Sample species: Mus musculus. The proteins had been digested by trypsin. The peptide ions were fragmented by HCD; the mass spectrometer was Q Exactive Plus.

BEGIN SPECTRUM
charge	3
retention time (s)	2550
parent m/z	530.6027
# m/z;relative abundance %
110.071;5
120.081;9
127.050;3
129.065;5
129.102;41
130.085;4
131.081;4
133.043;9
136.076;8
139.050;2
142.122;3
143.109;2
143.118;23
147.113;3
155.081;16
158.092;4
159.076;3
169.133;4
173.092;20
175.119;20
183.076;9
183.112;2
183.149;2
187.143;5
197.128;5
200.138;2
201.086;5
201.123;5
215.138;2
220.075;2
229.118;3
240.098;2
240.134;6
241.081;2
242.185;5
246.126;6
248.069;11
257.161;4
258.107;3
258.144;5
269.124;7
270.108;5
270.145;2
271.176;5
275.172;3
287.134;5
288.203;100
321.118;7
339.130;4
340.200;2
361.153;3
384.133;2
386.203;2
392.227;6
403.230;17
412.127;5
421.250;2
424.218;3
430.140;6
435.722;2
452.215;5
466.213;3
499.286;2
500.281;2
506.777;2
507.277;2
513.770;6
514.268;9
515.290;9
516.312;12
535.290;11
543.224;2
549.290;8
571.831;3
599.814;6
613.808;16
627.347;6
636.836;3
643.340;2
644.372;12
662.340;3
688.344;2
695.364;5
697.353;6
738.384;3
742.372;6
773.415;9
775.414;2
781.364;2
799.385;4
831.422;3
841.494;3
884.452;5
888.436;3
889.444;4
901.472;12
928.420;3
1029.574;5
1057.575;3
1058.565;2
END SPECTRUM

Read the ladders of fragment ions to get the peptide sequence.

The precursor ion (m/z 530.6027, charge 3+) has a neutral mass of 1588.786 Da.

y series (read from the C-terminus; start 19.018, water plus a proton):
y1 175.119: +156.101 = R
y2 288.203: +113.084 = L/I
y3 403.230: +115.027 = D
y4 516.312: +113.082 = L/I
y5 644.372: +128.060 = Q
y6 773.415: +129.043 = E
y7 901.472: +128.057 = Q
y8 1029.574: +128.102 = K
Subtracting the last y ion from MH+: 560.22 = a gap (residues unknown)

From these steps alone: [560.22 Da]KQEQLDLR. L = Leu or Ile.

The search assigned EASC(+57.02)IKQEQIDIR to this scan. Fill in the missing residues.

560.22 Da is EASC(+57.02)I, whose residues add up to 560.226.
Total: 1588.788 Da calculated, 1588.786 Da from the precursor.

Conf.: 99%
Peak identities:
y1 175.119
y2 288.203
y3 403.230
y4 516.312
y5 644.372
y6 773.415
y7 901.472
y8 1029.574
y8++ 515.290
y9++ 571.831
y11++ 695.364
b2 201.086
y1-NH3 158.092
y2-NH3 271.176
y3-NH3 386.203
y4-NH3 499.286
y5-NH3 627.347
y7-NH3 884.452
y8-NH3++ 506.777
y10-NH3++ 643.340
b2-H2O 183.076
b3-H2O 270.108
b4-H2O 430.140
b5-H2O 543.224
b7-H2O 799.385
b8-H2O 928.420
a2 173.092
internal AS-CO 131.081
internal AS 159.076
internal ID-CO 201.123
internal SC(+57.02)-CO 220.075
internal ID 229.118
internal QE-H2O 240.098
internal IK 242.185
internal SC(+57.02) 248.069
internal KQ 257.161
internal QE 258.107
internal SC(+57.02)I 361.153
immonium C(cam) 133.043
y8-NH3++ iso1 507.277